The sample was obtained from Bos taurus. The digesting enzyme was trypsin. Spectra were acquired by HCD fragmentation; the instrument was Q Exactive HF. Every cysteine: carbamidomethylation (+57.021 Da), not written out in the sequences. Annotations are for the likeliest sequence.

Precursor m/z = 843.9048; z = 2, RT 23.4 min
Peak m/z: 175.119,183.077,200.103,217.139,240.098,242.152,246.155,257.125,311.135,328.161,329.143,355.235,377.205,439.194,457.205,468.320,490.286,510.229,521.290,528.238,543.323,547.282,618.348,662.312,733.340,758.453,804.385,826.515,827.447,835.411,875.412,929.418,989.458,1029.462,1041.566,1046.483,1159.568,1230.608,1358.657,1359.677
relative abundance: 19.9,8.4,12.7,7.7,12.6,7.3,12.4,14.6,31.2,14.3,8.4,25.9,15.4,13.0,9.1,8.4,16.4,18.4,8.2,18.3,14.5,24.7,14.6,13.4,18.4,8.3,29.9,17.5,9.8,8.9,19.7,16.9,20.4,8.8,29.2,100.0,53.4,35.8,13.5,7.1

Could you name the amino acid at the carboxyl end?
Arginine, symbol R.

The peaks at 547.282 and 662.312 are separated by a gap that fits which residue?
The gap amounts to 115.030; the matching residue is aspartate (D) at residue mass 115.027.

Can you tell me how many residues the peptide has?
A total of 17 residues.

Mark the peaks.
y1 (175.119), b2-H2O (183.077), AQ internal (200.103), y2 (246.155), QQ internal (257.125), b3-H2O (311.135), AQQ internal (328.161), b3 (329.143), b4-H2O (439.194), b4 (457.205), b5-H2O (510.229), b5 (528.238), y5 (547.282), y6 (662.312), y7 (733.340), y8 (804.385), y9 (875.412), y10 (989.458), y11-NH3 (1029.462), y11 (1046.483), y12 (1159.568), y13 (1230.608), y14 (1358.657)

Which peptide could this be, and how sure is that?
EAQQALGNAAADATEAR
Confidence in the match: 99%
Next best: none found

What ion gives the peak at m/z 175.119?
The ion y1 gives the peak at m/z 175.119; it corresponds to the last residue (R), charge 1+.